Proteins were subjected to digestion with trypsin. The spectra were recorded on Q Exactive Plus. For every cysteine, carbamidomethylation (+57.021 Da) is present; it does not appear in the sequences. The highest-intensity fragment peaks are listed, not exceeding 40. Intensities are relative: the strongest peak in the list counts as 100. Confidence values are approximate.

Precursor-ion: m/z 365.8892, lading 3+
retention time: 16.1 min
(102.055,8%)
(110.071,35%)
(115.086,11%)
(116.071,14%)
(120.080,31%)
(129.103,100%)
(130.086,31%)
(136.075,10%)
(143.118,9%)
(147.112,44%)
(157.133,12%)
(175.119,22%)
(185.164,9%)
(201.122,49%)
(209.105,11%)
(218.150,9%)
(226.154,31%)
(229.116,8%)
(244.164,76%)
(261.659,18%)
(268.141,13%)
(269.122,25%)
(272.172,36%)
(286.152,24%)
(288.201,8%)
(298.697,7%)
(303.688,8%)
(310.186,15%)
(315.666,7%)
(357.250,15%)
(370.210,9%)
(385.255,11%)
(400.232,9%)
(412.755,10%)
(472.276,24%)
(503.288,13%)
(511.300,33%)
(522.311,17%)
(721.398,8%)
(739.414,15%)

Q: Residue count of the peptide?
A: 9 residues in total.

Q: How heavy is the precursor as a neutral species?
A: 1094.646 Da [(m/z − 1.00728) × 3].

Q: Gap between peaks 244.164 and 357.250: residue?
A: A residue mass of 113.084, that of leucine or isoleucine (L/I), matches the observed gap of 113.086.

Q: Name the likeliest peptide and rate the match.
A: ERPKLDLPK
Conf.: firm, 99%

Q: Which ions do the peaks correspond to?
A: 102.055 (a1), 129.103 (y1-H2O), 130.086 (y1-NH3), 147.112 (y1), 226.154 (y2-H2O), 244.164 (y2), 268.141 (b2-H2O), 269.122 (b2-NH3), 286.152 (b2), 303.688 (b5-H2O²⁺), 357.250 (y3), 370.210 (b6²⁺), 472.276 (y4), 511.300 (b4), 721.398 (b6-H2O), 739.414 (b6)

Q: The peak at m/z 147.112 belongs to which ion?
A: For m/z 147.112, the assignment is y1: the last residue (K), charge 1+.